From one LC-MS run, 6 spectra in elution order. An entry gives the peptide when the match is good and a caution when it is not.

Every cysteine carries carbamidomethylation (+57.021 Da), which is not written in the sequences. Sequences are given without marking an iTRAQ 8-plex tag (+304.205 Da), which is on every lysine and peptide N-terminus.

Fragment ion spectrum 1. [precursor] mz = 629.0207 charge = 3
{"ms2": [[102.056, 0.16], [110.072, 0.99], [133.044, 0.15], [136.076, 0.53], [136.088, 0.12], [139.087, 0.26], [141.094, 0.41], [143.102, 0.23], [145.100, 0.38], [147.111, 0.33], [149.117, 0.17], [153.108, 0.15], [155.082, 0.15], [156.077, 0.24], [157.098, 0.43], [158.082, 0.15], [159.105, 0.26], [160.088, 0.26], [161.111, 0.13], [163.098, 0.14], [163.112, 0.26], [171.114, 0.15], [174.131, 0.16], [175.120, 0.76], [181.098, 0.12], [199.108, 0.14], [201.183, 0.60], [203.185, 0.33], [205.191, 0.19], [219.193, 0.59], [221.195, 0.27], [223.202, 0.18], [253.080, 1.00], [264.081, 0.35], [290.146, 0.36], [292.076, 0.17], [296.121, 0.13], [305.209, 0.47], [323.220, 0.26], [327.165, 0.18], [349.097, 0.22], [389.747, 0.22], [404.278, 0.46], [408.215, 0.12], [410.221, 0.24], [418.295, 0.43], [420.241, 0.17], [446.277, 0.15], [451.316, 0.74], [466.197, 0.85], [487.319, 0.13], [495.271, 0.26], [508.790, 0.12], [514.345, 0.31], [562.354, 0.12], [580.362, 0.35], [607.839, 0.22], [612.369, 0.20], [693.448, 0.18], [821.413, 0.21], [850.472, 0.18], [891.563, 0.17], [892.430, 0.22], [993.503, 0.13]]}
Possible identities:
* ICEGGATPTIEK isolated at M+1 (likely, 65%)
Annotation: immonium E at 102.056, immonium C(cam) at 133.044, b1 at 418.295, y5²⁺ at 446.277, y1 at 451.316, y2-H2O at 562.354, y2 at 580.362, y3 at 693.448, b5 at 821.413, y5 at 891.563, b7 at 993.503

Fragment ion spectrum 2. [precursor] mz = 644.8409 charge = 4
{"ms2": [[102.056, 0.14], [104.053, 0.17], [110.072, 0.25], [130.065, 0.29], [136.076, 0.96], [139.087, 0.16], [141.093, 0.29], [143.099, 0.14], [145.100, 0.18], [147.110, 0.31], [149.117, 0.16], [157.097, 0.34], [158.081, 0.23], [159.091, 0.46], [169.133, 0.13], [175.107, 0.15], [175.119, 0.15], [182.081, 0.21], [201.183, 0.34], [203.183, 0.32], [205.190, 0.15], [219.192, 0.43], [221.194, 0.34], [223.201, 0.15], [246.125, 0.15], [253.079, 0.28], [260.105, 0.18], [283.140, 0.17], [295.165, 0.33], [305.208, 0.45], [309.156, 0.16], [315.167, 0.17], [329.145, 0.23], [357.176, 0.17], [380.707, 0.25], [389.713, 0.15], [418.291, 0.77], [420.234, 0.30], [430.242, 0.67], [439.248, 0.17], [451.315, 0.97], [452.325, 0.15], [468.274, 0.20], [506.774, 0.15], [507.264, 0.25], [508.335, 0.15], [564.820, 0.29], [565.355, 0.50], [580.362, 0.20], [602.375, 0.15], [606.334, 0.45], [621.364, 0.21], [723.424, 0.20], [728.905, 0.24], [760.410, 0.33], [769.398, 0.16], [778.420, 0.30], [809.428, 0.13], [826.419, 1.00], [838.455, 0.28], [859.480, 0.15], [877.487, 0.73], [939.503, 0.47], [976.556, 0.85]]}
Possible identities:
* DSVYGIVGDGVVCIDGTGGK (confident, 99%)
Modified residues: only the fixed ones
Molecular formula: C97[13C]14H182N28[15N]2O37S
Share of listed intensity explained: 33%
Bond coverage: 11 of 19
Cleavage: one end was not made by the enzyme
Annotation: immonium Y at 136.076, tag ion at 305.208, int. VGDG at 329.145, b1 at 420.234, y1 at 451.315, b2 at 507.264, y2 at 508.335, y3 at 565.355, b3 at 606.334, y5 at 723.424, b4 at 769.398, b5 at 826.419, y6 at 838.455, b6 at 939.503

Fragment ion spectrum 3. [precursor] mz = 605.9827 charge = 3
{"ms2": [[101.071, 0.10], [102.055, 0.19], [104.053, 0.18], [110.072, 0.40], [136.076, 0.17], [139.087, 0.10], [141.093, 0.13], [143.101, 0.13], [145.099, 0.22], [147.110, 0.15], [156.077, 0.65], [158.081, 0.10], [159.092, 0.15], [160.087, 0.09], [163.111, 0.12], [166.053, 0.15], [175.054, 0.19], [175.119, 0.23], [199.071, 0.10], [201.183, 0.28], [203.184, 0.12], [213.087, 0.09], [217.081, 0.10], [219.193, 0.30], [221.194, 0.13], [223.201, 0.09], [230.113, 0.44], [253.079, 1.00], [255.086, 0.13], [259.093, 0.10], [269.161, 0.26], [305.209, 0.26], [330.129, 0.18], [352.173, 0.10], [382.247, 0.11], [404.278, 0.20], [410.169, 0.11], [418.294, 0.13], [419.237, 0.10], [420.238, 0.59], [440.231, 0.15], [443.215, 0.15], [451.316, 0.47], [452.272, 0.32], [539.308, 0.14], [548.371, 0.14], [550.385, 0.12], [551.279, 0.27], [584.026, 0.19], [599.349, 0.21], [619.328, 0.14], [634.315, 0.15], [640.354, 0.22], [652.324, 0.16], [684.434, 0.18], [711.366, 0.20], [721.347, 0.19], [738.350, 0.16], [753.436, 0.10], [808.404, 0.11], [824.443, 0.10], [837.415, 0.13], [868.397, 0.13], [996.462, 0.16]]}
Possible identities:
* FFFN(deam)SDLTVHQR (possible, 60%)
* FFFNSDLTVHQR isolated at M+1 (unlikely, 20%)
The extra dalton could be deamidation or an isotope peak.
Annotation, taking the likeliest candidate: immonium Q at 101.071, immonium H at 110.072, y1 at 175.119, y4 at 539.308, b2 at 599.349, y5 at 640.354, y6 at 753.436

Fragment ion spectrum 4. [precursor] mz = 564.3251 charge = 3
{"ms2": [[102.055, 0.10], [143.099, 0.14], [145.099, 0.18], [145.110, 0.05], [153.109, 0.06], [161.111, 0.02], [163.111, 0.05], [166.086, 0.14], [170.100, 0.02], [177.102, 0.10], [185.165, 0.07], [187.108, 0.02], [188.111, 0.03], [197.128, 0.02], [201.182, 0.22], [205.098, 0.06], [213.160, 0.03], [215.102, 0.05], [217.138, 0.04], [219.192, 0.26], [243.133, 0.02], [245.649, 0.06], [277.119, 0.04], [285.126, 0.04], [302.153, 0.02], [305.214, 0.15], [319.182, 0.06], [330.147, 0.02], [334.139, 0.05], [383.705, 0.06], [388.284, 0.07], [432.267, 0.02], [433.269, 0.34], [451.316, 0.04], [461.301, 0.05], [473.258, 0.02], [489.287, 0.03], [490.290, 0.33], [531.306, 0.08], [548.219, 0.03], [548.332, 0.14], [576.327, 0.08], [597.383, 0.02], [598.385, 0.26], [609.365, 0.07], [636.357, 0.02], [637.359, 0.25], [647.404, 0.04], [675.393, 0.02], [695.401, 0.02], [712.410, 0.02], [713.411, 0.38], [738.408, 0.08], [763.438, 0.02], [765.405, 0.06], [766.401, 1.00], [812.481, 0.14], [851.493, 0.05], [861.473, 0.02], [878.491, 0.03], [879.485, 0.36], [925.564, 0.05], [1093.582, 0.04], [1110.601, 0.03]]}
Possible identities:
* QGFELVDKF (confident, 99%)
Modified residues: only the fixed ones
Molecular formula: C65[13C]14H123N17[15N]2O21
Share of listed intensity explained: 69%
Bond coverage: 8 of 8
Protein's organism: Penaeus vannamei
Cleavage: one end was not made by the enzyme
Annotation: immonium E at 102.055, y1 at 166.086, int. GF-CO at 177.102, int. LV-CO at 185.165, int. VD-CO at 187.108, int. GF at 205.098, int. LV at 213.160, int. VD at 215.102, int. EL at 243.133, int. FE at 277.119, tag ion at 305.214, int. GFE at 334.139, b1 at 433.269, b2 at 490.290, int. DK at 548.332, y2 at 598.385, a3 at 609.365, b3 at 637.359, int. VDK at 647.404, y3-H2O at 695.401, y3 at 713.411, a4 at 738.408, b8²⁺ at 763.438, b4 at 766.401, y4 at 812.481, a5 at 851.493, b5-H2O at 861.473, b5 at 879.485, y5 at 925.564, b7 at 1093.582

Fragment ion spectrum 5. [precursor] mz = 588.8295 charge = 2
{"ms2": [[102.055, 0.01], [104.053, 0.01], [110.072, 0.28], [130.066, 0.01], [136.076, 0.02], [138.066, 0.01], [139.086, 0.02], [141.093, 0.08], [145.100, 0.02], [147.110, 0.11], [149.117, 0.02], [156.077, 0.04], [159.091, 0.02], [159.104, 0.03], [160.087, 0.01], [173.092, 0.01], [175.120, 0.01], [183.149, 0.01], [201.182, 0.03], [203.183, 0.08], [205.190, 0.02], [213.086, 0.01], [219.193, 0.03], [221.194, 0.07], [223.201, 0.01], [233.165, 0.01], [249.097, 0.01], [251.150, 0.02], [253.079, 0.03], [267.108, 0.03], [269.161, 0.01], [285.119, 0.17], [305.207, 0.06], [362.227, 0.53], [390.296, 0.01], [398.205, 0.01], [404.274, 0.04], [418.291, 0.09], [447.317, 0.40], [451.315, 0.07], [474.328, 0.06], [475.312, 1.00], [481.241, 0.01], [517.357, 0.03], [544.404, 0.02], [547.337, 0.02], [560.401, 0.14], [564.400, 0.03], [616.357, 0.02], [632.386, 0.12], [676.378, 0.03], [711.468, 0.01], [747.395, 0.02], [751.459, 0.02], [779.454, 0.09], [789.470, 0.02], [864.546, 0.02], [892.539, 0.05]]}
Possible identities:
* LVDFLHE (probable, 95%)
Modified residues: only the fixed ones
Molecular formula: C48[13C]7H85N12[15N]O15
Share of listed intensity explained: 22%
Bond coverage: 5 of 6
Protein's organism: Penaeus vannamei
Cleavage: one end was not made by the enzyme
Annotation: immonium E at 102.055, immonium H at 110.072, y2-H2O at 267.108, y2 at 285.119, a1 at 390.296, y3 at 398.205, b1 at 418.291, b2 at 517.357, b3 at 632.386, a4 at 751.459, b4 at 779.454, a5 at 864.546, b5 at 892.539

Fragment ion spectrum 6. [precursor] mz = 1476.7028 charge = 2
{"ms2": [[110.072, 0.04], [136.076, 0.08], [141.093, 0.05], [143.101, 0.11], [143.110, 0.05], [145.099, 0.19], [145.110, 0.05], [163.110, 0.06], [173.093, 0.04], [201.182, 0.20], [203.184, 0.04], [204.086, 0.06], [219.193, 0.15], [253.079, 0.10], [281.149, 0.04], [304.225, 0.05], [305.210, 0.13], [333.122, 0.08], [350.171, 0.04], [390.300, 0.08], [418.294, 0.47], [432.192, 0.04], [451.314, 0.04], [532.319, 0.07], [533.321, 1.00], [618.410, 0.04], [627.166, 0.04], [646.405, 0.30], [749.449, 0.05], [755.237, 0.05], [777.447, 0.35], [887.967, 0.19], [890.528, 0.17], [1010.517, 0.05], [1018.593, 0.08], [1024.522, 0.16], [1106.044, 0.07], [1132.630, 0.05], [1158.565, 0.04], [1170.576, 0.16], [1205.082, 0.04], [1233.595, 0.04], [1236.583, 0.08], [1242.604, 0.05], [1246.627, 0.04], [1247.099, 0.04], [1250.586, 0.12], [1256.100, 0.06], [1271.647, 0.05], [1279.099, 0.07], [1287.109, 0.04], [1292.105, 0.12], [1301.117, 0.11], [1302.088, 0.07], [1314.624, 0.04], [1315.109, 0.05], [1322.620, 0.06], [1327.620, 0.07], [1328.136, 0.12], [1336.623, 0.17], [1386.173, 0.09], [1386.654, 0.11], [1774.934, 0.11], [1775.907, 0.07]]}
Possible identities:
* LDLMIQNLREEDSGEYECTAVY (confident, 99%)
Modified residues: only the fixed ones
Molecular formula: C119[13C]7H198N31[15N]O45S2
Share of listed intensity explained: 65%
Bond coverage: 15 of 21
Protein's organism: Penaeus vannamei
Cleavage: one end was not made by the enzyme
Annotation: immonium Y at 136.076, int. TA at 173.093, y2 at 281.149, tag ion at 305.210, int. CTA at 333.122, a1 at 390.300, b1 at 418.294, int. CTAV at 432.192, b2 at 533.321, a3 at 618.410, b3 at 646.405, a4 at 749.449, b4 at 777.447, b12²⁺ at 887.967, b5 at 890.528, b6 at 1018.593, b15²⁺ at 1024.522, b16²⁺ at 1106.044, b7 at 1132.630, b17²⁺ at 1170.576, b18²⁺ at 1250.586, b19-H2O²⁺ at 1292.105, b19²⁺ at 1301.117, b20-H2O²⁺ at 1327.620, b20-NH3²⁺ at 1328.136, b20²⁺ at 1336.623, b21²⁺ at 1386.173, b12 at 1774.934

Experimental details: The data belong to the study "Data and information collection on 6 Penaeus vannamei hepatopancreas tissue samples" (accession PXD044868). The sample is from Penaeus vannamei. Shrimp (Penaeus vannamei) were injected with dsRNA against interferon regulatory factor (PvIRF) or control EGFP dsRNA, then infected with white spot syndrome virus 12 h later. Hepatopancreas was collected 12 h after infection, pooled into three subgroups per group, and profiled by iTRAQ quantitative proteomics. The sample: material: hepatopancreas; treatment: white spot syndrome virus infection; time: 12 h post infection. Proteins were subjected to digestion with trypsin. The instrument was Q Exactive HF.